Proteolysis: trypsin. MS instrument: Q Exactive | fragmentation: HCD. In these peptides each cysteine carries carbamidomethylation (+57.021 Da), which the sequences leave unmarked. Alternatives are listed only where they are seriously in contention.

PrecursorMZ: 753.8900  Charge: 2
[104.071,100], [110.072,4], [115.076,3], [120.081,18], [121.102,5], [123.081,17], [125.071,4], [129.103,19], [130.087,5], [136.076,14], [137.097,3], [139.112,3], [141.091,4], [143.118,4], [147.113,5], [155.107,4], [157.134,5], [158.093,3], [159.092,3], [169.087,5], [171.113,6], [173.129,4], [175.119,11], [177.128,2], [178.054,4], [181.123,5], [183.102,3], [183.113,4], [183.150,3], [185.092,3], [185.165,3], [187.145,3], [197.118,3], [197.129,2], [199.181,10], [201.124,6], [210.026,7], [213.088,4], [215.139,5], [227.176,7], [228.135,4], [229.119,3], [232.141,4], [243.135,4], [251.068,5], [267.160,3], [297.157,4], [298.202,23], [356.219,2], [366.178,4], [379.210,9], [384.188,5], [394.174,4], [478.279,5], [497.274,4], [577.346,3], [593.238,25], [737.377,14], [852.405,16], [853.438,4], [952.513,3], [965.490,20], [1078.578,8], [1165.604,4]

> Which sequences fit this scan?
LGGNSLLDCVVFGR
Conf.: 99%
Lower-ranked matches: -

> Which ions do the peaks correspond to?
- y8, 965.49
- imm(F), 120.08
- y7, 852.41
- y6, 737.38
- y1, 175.12
- y3, 379.21
- y9, 1078.58
- b2, 171.11
- y4, 478.28
- y2, 232.14
- y10, 1165.60
- b3, 228.14
- a2, 143.12
- y1-NH3, 158.09
- y5, 577.35

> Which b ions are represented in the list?
b2 and b3.

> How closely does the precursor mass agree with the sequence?
Taking 753.8903 as the calculated m/z, the error equals -0.4 ppm.